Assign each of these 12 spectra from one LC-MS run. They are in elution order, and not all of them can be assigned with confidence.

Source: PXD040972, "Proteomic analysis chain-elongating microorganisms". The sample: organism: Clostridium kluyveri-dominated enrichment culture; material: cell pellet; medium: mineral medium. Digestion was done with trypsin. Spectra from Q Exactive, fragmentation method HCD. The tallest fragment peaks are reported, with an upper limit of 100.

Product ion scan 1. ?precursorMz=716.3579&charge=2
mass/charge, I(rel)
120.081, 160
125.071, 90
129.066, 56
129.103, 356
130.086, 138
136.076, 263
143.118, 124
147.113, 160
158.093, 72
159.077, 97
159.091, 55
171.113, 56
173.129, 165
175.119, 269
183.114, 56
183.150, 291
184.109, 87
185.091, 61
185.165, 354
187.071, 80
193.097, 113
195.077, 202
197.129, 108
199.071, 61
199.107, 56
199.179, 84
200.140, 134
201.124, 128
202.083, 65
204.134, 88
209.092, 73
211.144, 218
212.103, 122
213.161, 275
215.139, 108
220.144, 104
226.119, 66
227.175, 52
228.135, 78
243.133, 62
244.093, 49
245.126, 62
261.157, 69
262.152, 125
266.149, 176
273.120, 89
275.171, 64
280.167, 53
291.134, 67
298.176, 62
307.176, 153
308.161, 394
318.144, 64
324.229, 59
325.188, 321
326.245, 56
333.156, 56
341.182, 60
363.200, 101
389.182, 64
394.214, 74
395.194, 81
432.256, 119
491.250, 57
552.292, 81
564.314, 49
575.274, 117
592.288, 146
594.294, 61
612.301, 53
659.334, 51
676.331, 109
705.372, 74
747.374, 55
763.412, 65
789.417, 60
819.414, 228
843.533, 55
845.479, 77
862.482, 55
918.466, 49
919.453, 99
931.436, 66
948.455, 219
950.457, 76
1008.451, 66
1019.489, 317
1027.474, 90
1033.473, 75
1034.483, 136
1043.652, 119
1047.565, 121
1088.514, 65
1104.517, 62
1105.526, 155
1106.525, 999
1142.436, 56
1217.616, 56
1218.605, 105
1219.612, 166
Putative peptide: NPISAENLC[+57.0215]GLSR at M+1
How sure: 99%
Lower-ranked matches: nothing close
Modifications: carbamidomethylation on C9
Theoretical neutral mass: 1429.6984 Da
Share of listed intensity explained: 37%
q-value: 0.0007
Residues whose order the peaks leave open: N1-P2, G10-L11
Peak annotations:
175.119: y1+
262.152: y2+
432.256: y4+
592.288: y5+
705.372: y6+
819.414: y7+
948.455: y8+
1019.489: y9+
1106.525: y10+
1219.612: y11+
212.103: b2+
325.188: b3+
612.301: b6+
158.093: y1-NH3+
245.126: y2-NH3+
931.436: y8-NH3+
1088.514: y10-H2O+
195.077: b2-NH3+
307.176: b3-H2O+
308.161: b3-NH3+
395.194: b4-NH3+
594.294: b6-H2O+
184.109: a2+
280.167: PIS-H2O internal
298.176: PIS internal

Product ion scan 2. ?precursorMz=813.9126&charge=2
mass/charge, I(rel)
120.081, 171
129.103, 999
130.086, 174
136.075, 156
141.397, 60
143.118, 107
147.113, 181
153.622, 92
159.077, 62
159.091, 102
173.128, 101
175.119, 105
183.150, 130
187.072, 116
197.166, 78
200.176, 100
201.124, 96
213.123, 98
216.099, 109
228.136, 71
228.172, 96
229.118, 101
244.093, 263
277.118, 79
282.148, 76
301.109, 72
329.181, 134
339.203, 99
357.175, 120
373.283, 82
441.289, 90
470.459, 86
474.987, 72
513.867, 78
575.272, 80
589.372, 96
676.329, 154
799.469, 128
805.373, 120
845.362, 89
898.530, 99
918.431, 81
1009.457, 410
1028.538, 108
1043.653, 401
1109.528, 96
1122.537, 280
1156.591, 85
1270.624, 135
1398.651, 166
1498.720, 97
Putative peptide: KVEFLGFETNQGEK at M+1
How sure: 99%
Lower-ranked matches: nothing close
Modifications: none
Theoretical neutral mass: 1624.8097 Da
Share of listed intensity explained: 42%
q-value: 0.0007
Residues whose order the peaks leave open: K1-V2, E3-F4, G6-F7, N10-E13
Peak annotations:
147.113: y1+
575.272: y5+
676.329: y6+
805.373: y7+
1009.457: y9+
1122.537: y10+
1398.651: y12+
228.172: b2+
129.103: y1-H2O+
130.086: y1-NH3+
339.203: b3-H2O+
200.176: a2+
120.081: imm F

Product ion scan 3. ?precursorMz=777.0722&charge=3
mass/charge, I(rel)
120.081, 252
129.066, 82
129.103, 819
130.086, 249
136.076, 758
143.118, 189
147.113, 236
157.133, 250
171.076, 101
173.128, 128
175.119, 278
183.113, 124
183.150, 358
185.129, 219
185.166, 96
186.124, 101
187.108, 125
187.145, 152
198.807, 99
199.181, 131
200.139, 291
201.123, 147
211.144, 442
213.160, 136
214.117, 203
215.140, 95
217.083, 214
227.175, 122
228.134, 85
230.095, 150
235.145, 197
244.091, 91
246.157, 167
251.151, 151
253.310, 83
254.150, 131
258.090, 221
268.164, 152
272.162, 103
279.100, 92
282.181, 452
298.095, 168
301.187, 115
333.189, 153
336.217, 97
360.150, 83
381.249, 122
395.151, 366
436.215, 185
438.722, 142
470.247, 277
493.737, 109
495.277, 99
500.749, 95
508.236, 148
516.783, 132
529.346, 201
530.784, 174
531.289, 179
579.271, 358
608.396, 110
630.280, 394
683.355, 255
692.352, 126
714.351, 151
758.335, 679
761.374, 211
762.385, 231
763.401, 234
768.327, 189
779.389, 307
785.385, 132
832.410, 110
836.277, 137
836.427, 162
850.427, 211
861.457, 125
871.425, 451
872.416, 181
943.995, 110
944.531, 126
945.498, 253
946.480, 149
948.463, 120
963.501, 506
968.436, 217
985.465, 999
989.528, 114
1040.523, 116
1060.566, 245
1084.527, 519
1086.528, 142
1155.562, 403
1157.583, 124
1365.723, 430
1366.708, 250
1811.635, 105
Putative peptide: LAPC[+57.0215]HLASLPLAVNIQC[+57.0215]HSAR at M+1
How sure: 99%
Lower-ranked matches: nothing close
Modifications: carbamidomethylation on C4 and carbamidomethylation on C17
Theoretical neutral mass: 2327.1991 Da
Share of listed intensity explained: 59%
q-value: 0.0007
Residues whose order the peaks leave open: L1-A2
Peak annotations:
175.119: y1+
246.157: y2+
333.189: y3+
470.247: y4+
630.280: y5+
758.335: y6+
871.425: y7+
436.215: y7++
985.465: y8+
1084.527: y9+
1155.562: y10+
1365.723: y12+
683.355: y12++
943.995: y17++
185.129: b2+
282.181: b3+
579.271: b5+
692.352: b6+
763.401: b7+
850.427: b8+
963.501: b9+
1060.566: b10+
530.784: b10++
968.436: y8-NH3+
832.410: b8-H2O+
945.498: b9-H2O+
989.528: b18-H2O++
157.133: a2+
173.128: SL-CO internal
183.113: SL-H2O internal
183.150: LP-CO internal
186.124: VN-CO internal
200.139: NI-CO internal
201.123: SL internal
211.144: LP internal
214.117: VN internal
228.134: NI internal
230.095: PC[+57.0215]-CO internal
251.151: HL internal
254.150: LAS-H2O internal
258.090: PC[+57.0215] internal
272.162: LAS internal
298.095: C[+57.0215]H internal
381.249: PLAV internal
395.151: PC[+57.0215]H internal
508.236: PC[+57.0215]HL internal
531.289: b10++ isotope

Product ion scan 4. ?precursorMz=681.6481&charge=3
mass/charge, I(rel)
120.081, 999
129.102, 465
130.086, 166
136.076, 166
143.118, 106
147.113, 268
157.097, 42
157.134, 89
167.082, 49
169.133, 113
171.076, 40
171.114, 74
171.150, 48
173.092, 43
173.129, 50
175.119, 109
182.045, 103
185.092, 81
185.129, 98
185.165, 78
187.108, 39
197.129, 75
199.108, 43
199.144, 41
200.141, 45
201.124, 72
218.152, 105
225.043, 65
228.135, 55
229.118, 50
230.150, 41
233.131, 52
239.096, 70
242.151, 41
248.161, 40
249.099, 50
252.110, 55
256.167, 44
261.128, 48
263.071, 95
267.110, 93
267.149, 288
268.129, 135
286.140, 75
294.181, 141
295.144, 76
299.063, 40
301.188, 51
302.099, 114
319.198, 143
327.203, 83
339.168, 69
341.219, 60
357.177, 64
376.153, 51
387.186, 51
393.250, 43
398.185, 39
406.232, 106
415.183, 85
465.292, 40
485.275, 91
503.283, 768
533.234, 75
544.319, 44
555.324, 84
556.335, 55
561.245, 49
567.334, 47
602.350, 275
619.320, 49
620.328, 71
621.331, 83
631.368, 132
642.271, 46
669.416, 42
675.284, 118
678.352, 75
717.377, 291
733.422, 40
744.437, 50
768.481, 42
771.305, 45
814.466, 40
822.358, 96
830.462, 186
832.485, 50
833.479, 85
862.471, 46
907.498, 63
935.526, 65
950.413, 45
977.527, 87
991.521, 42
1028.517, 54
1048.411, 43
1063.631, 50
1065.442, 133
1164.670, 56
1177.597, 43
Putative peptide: FFEHNFQDM[+15.9949]LDVPSTAK at M+1
How sure: 99%
Lower-ranked matches: nothing close
Modifications: oxidation on M9
Theoretical neutral mass: 2040.9251 Da
Share of listed intensity explained: 61%
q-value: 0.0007
Residues whose order the peaks leave open: E3-H4
Peak annotations:
147.113: y1+
218.152: y2+
319.198: y3+
406.232: y4+
503.283: y5+
602.350: y6+
717.377: y7+
830.462: y8+
295.144: b2+
561.245: b4+
675.284: b5+
822.358: b6+
950.413: b7+
1065.442: b8+
129.102: y1-H2O+
130.086: y1-NH3+
200.141: y2-H2O+
201.124: y2-NH3+
301.188: y3-H2O+
485.275: y5-H2O+
1048.411: b8-NH3+
267.149: a2+
157.097: PS-CO internal
167.082: PS-H2O internal
169.133: VP-CO internal
173.092: TA internal
185.092: PS internal
197.129: VP internal
229.118: LD internal
233.131: M[+15.9949]L-CO internal
249.099: EH-H2O internal
252.110: HN internal
261.128: M[+15.9949]L internal
263.071: DM[+15.9949] internal
267.110: EH internal
268.129: PST-H2O internal
286.140: PST internal
357.177: PSTA internal
376.153: DM[+15.9949]L internal
120.081: imm F

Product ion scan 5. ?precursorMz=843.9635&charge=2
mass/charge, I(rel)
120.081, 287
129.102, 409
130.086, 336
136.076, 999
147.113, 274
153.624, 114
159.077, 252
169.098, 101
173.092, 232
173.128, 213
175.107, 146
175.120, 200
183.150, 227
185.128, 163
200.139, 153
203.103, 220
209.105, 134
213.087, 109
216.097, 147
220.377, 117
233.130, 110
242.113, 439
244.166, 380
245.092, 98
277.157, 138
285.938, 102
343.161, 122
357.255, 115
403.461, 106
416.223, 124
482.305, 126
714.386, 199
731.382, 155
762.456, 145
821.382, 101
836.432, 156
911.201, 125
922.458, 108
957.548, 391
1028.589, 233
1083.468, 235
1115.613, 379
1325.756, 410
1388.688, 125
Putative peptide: TTGTPLSAIILNNNTR at M+1
How sure: 90%
Lower-ranked matches: nothing close
Modifications: none
Theoretical neutral mass: 1684.9108 Da
Share of listed intensity explained: 29%
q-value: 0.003
Residues whose order the peaks leave open: G3-T4, P5-L6, L11-T15
Peak annotations:
175.120: y1+
731.382: y6+
957.548: y8+
1028.589: y9+
1115.613: y10+
1325.756: y12+
203.103: b2+
242.113: b3-H2O+
343.161: b4-H2O+
175.107: a2+

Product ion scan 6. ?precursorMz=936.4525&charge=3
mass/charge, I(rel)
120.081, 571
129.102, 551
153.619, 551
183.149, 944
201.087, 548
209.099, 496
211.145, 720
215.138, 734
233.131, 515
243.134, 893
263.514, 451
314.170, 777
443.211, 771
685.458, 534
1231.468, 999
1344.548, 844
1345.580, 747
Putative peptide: IEAEIFHIGNKPIIGC[+57.0215]TAC[+57.0215]NNC[+57.0215]FK at M+1
How sure: 55%
Lower-ranked matches: IEAEIFHIGN[+0.9840]KPIIGC[+57.0215]TAC[+57.0215]NNC[+57.0215]FK (5%)
Either deamidation, or the instrument picked a heavier isotope.
Peak annotations for the leading candidate:
1231.468: y10+
1344.548: y11+
243.134: b2+
314.170: b3+
443.211: b4+
129.102: y1-H2O+
215.138: a2+
183.149: PI-CO internal
201.087: EA internal
211.145: PI internal
120.081: imm F

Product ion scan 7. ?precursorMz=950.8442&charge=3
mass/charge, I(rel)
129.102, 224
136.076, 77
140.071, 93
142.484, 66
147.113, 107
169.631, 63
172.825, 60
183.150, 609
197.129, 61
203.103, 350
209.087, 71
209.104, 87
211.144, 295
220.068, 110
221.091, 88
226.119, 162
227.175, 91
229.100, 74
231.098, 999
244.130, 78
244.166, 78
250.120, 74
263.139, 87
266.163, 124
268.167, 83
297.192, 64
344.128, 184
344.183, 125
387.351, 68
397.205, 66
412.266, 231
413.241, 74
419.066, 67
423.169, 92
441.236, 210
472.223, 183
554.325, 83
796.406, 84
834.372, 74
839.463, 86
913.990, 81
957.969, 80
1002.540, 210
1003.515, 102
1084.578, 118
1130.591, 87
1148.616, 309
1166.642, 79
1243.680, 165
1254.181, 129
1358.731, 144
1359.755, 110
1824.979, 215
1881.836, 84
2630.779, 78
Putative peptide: TEIPIPMDKPQVGSILQYDVNVHKK at M+1
How sure: 90%
Lower-ranked matches: nothing close
Modifications: none
Theoretical neutral mass: 2848.5157 Da
Share of listed intensity explained: 68%
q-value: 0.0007
Residues whose order the peaks leave open: T1-E2, P6-K9, P10-I15, D19-V22, H23-K24
Peak annotations:
147.113: y1+
412.266: y3+
839.463: y7+
1002.540: y8+
1130.591: y9+
1243.680: y10+
1824.979: y16+
1148.616: y20++
231.098: b2+
344.183: b3+
441.236: b4+
554.325: b5+
129.102: y1-H2O+
203.103: a2+
413.241: a4+
183.150: IP-CO internal
211.144: IP internal
226.119: PQ internal
227.175: IL internal
229.100: PM internal
244.130: DK internal
266.163: HK internal
344.128: PMD internal
472.223: PMDK internal
136.076: imm Y

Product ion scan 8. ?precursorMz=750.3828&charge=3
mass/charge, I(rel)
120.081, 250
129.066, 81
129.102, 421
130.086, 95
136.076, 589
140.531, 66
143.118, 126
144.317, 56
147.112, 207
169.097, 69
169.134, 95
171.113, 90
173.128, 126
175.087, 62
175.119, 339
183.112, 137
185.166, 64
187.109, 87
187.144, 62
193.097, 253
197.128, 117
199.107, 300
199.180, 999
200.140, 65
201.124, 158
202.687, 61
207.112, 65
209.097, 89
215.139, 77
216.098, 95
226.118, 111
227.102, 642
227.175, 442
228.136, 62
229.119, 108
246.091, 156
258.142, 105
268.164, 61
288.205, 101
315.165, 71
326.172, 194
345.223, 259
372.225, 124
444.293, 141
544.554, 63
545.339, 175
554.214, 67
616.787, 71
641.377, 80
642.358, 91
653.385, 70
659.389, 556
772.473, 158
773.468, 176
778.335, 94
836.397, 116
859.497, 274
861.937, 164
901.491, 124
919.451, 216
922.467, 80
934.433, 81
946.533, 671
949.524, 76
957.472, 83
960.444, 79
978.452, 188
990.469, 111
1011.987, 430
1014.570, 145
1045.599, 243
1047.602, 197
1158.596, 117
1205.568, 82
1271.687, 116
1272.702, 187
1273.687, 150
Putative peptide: IIGQDGGDVTPEVSSINTVGLR + a sodium ion in place of a proton (+21.982 Da) (site open)
How sure: 90%
Lower-ranked matches: nothing close
Peak annotations:
175.119: y1+
288.205: y2+
345.223: y3+
444.293: y4+
545.339: y5+
659.389: y6+
772.473: y7+
859.497: y8+
946.533: y9+
1045.599: y10+
1271.687: y12+
861.937: y17++
919.451: y18++
1011.987: y20++
227.175: b2+
778.335: b8+
978.452: b10+
641.377: y6-H2O+
642.358: y6-NH3+
960.444: b10-H2O+
199.180: a2+
143.118: IG-CO internal
169.097: VS-H2O internal
171.113: IG internal
173.128: VT-CO internal
183.112: VT-H2O internal
187.109: VS internal
199.107: TP internal
200.140: IN-CO internal
201.124: VT internal
216.098: NT internal
227.102: PE internal
228.136: IN internal
229.119: EV internal
258.142: TVG internal
315.165: SIN internal
326.172: PEV internal

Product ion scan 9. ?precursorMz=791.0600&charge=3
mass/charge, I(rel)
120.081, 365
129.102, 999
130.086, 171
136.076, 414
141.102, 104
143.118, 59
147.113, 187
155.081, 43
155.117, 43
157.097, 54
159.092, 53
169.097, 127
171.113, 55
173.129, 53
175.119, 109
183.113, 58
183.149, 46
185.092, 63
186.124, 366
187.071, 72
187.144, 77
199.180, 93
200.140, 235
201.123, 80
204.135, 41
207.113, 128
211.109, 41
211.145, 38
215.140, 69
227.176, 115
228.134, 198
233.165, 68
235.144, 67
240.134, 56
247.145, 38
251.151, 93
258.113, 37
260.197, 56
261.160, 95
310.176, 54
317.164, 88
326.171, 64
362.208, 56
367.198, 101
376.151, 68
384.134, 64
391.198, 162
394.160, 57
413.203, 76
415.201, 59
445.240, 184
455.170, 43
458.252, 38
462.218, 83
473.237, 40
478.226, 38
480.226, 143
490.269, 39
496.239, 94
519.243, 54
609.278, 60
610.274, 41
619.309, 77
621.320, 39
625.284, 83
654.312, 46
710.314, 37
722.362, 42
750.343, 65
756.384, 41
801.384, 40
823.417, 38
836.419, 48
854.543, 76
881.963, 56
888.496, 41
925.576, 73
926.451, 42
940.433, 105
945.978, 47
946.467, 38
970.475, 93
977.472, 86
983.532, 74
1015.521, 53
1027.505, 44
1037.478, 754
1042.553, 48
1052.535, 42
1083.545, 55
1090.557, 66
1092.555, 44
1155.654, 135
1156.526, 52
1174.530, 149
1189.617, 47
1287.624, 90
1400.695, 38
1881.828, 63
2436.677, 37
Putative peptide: MGKYETIFILHPSLDEEGYK at M+1
How sure: 99%
Lower-ranked matches: nothing close
Modifications: none
Theoretical neutral mass: 2369.1613 Da
Share of listed intensity explained: 48%
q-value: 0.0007
Residues whose order the peaks leave open: M1-K3, I7-F8, S13-D15
Peak annotations:
147.113: y1+
310.176: y2+
367.198: y3+
496.239: y4+
625.284: y5+
940.433: y8+
1037.478: y9+
519.243: y9++
1174.530: y10+
1287.624: y11+
1400.695: y12+
945.978: y16++
1027.505: y17++
317.164: b3+
480.226: b4+
609.278: b5+
710.314: b6+
970.475: b8+
1083.545: b9+
129.102: y1-H2O+
130.086: y1-NH3+
478.226: y4-H2O+
1156.526: y10-H2O+
462.218: b4-H2O+
362.208: TIF internal
376.151: YET-H2O internal
394.160: YET internal
413.203: PSLD internal
120.081: imm F
136.076: imm Y

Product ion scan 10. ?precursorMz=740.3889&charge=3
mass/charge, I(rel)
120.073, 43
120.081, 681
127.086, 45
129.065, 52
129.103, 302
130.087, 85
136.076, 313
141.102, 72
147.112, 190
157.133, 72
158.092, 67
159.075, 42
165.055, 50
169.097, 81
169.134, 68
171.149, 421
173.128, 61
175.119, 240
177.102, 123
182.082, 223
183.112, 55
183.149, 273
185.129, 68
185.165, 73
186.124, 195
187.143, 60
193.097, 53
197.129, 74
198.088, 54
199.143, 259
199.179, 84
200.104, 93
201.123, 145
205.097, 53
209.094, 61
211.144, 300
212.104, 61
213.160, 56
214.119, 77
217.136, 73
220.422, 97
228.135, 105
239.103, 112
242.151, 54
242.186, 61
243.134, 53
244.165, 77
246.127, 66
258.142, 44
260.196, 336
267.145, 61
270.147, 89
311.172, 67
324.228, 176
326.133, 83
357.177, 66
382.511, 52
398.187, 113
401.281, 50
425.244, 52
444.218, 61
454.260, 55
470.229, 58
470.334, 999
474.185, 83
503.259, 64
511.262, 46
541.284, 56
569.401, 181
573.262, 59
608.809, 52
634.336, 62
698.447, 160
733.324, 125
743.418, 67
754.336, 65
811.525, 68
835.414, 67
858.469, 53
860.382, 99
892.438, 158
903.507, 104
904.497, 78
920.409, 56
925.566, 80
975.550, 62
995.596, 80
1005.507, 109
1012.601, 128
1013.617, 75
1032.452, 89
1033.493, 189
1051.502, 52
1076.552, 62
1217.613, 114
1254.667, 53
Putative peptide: VVMGGPMMGFAQSNLEVPILK at M+1
How sure: 99%
Lower-ranked matches: nothing close
Modifications: none
Theoretical neutral mass: 2217.1360 Da
Share of listed intensity explained: 40%
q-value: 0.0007
Residues whose order the peaks leave open: M3-P6, M7-G9, F10-Q12
Peak annotations:
147.112: y1+
260.196: y2+
187.143: y3++
470.334: y4+
569.401: y5+
698.447: y6+
811.525: y7+
925.566: y8+
1012.601: y9+
199.143: b2+
541.284: b6+
860.382: b9+
129.103: y1-H2O+
130.087: y1-NH3+
242.186: y2-H2O+
171.149: a2+
212.104: GGP internal
324.228: PIL internal
357.177: NLE internal
120.081: imm F

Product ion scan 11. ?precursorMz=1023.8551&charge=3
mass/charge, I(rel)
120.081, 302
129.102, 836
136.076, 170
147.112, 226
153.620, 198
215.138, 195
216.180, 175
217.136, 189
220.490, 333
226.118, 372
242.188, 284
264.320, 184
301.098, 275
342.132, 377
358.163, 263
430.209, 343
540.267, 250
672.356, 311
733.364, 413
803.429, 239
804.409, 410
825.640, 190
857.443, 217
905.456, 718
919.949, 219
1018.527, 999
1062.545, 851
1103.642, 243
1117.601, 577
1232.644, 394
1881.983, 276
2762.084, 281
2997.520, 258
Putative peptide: IKPEVVDPEDVEMLEDLVLTAC[+57.0215]NQALK at M+1
How sure: 90%
Lower-ranked matches: nothing close
Modifications: carbamidomethylation on C22
Theoretical neutral mass: 3067.5457 Da
Share of listed intensity explained: 48%
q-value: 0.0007
Residues whose order the peaks leave open: I1-K2, P3-D16, C22-L26
Peak annotations:
147.112: y1+
733.364: y6+
804.409: y7+
905.456: y8+
1018.527: y9+
1117.601: y10+
242.188: b2+
919.949: b16++
129.102: y1-H2O+
342.132: DPE internal
358.163: LED internal
540.267: PEVVD internal

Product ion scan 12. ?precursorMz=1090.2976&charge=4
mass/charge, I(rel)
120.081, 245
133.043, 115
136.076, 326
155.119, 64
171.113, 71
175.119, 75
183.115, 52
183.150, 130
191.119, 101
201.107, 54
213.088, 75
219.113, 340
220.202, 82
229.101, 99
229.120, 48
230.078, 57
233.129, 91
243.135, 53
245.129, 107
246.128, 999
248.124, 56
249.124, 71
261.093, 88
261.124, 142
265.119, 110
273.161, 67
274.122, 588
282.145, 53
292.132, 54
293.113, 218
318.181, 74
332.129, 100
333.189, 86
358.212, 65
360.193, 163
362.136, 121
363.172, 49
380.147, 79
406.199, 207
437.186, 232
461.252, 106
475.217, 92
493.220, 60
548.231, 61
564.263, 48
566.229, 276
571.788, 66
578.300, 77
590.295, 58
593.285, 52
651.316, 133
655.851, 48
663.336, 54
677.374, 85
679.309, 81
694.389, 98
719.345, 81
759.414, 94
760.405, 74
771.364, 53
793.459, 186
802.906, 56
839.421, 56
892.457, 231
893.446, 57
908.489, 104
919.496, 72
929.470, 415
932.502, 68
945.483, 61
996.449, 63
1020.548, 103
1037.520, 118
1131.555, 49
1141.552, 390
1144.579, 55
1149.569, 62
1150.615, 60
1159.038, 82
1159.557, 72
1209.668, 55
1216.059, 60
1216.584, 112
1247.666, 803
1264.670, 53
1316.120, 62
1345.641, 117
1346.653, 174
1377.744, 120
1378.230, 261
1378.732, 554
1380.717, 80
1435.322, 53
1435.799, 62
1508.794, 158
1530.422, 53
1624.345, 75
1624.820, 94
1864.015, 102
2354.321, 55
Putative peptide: C[+57.0215]IYELMEAVDTYIPTPERPVDKPFLMPIEDVFTITGR at M+2
How sure: 90%
Lower-ranked matches: nothing close
Modifications: carbamidomethylation on C1
Theoretical neutral mass: 4355.1568 Da
Share of listed intensity explained: 47%
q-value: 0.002
Residues whose order the peaks leave open: C1-I2, M6-V9, D10-I13, P14-D21, K22-M26, F32-I34, T35-G36
Peak annotations:
175.119: y1+
333.189: y3+
694.389: y6+
793.459: y7+
908.489: y8+
1037.520: y9+
1150.615: y10+
1247.666: y11+
1864.015: y16+
932.502: y16++
1378.230: y24++
1624.345: y28++
274.122: b2+
437.186: b3+
566.229: b4+
679.309: b5+
133.043: a1+
246.128: a2+
651.316: a5+
332.129: MEA internal
358.212: PFL internal
362.136: DTY-H2O internal
380.147: DTY internal
406.199: IYE internal
120.081: imm F
136.076: imm Y
1378.732: y24++ isotope